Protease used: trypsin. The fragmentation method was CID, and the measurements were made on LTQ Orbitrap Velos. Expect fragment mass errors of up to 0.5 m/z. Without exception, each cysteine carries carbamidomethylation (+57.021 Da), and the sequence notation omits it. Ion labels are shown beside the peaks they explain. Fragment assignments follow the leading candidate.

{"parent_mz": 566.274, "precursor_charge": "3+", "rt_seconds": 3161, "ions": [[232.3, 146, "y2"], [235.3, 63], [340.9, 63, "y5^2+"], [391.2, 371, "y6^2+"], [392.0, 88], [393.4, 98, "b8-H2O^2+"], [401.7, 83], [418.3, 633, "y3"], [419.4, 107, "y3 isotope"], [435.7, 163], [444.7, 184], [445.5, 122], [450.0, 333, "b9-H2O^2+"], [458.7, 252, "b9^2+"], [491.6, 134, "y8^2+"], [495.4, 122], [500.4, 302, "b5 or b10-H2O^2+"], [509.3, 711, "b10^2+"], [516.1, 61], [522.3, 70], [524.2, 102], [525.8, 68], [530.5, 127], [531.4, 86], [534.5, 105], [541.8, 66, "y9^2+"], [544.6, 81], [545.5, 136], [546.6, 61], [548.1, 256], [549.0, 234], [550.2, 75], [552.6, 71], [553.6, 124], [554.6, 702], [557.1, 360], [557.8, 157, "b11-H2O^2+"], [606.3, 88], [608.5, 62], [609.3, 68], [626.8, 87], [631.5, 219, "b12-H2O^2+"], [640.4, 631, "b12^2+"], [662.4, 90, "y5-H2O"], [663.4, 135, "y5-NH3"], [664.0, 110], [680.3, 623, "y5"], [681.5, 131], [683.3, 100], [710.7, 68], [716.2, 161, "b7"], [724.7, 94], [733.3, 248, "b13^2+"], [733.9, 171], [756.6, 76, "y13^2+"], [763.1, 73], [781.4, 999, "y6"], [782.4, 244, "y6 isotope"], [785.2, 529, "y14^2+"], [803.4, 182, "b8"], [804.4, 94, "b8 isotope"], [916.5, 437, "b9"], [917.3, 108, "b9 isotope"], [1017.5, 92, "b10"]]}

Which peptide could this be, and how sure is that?
- KGAGWDTSITDFWGR 0.99

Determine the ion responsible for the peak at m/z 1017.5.
Identity of m/z 1017.5: b10 - the first 10 residues (KGAGWDTSIT), charge 1+.

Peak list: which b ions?
b7, b8, b9, b10, b12 and b13.

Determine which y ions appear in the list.
y2, y3, y5, y6, y8, y9, y13 and y14.

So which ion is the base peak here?
m/z 781.4: y6, the last 6 residues (TDFWGR), charge 1+.